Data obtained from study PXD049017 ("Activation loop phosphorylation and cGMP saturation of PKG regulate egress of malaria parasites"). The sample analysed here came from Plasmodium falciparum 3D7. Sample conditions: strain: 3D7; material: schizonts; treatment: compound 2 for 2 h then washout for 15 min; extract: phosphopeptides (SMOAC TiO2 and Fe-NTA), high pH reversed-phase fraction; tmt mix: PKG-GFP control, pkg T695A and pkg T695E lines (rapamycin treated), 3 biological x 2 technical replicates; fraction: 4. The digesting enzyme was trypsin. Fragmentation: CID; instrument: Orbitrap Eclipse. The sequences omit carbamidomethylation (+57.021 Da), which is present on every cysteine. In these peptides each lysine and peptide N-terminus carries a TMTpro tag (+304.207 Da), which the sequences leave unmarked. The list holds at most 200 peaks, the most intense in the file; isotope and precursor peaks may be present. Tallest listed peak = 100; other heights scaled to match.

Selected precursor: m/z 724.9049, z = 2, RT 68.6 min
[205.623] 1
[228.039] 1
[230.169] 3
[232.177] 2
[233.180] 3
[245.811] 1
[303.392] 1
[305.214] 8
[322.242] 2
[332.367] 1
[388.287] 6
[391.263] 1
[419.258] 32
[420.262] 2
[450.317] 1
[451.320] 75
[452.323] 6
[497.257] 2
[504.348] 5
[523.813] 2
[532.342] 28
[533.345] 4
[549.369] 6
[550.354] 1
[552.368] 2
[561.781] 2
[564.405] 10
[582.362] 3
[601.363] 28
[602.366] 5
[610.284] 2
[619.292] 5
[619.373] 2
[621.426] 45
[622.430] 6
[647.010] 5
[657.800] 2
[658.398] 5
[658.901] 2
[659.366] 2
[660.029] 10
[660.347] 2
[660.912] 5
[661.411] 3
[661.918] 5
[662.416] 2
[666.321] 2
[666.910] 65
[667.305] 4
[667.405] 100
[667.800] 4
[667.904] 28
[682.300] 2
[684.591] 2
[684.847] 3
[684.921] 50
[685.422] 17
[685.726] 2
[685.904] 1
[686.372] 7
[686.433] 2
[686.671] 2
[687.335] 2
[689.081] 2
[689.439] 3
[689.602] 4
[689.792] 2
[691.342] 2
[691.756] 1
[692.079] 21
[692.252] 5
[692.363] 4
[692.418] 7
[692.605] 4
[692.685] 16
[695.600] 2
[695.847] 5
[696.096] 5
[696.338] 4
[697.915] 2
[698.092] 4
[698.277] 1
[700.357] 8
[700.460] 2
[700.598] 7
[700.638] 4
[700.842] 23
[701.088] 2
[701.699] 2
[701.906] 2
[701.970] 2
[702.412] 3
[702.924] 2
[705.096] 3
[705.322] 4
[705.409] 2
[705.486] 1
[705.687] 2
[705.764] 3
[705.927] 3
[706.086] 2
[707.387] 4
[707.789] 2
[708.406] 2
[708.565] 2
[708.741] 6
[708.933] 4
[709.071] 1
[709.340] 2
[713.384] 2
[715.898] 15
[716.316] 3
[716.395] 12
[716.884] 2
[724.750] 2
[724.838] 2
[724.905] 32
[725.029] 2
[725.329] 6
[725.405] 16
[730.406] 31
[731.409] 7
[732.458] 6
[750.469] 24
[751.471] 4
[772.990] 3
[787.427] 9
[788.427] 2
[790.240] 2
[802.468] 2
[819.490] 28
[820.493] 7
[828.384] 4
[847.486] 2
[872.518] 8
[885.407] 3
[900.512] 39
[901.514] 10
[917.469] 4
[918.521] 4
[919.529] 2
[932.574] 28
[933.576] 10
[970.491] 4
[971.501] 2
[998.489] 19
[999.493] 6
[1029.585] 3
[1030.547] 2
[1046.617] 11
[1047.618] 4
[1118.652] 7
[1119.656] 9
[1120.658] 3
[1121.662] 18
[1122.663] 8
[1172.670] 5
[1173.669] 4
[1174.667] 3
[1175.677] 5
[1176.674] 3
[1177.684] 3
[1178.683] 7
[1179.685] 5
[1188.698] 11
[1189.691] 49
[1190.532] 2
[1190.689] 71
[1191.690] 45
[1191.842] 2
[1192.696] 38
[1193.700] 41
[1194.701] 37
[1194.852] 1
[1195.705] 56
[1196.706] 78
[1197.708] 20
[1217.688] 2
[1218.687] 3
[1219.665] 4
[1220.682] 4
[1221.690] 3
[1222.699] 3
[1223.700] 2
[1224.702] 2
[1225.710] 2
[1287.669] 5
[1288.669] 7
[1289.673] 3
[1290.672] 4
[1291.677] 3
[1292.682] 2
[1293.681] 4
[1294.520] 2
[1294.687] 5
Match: NLS[+79.9663]EGIK
P(correct): 99%
Modifications: phosphorylation on S3; Elemental formula: C48[13C]14H108N11[15N]4O21P; Theoretical neutral mass: 1447.7933 Da; Cleavages seen: 6 of 6; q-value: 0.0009
Matched peaks:
mz,ion
451.320,y1
621.426,y3
900.512,b6-H3PO4
419.258,b1
724.905,precursor^2
730.406,b4-H3PO4
601.363,b3-H3PO4
932.574,y6-H3PO4
532.342,b2
819.490,y5-H3PO4
750.469,y4
998.489,b6
725.405,precursor^2 13C
715.898,precursor-H2O^2
716.395,precursor-H2O^2 13C
901.514,b6-H3PO4 13C
933.576,y6-H3PO4 13C
564.405,y2
787.427,b5-H3PO4
305.214,tag ion
820.493,y5-H3PO4 13C
731.409,b4-H3PO4 13C
999.493,b6 13C
452.323,y1 13C
622.430,y3 13C
732.458,y4-H2O
504.348,a2
602.366,b3-H3PO4 13C
751.471,y4 13C
533.345,b2 13C
917.469,y5
970.491,a6
828.384,b4
885.407,b5
420.262,b1 13C
1030.547,y6
788.427,b5-H3PO4 13C
971.501,a6 13C
391.263,a1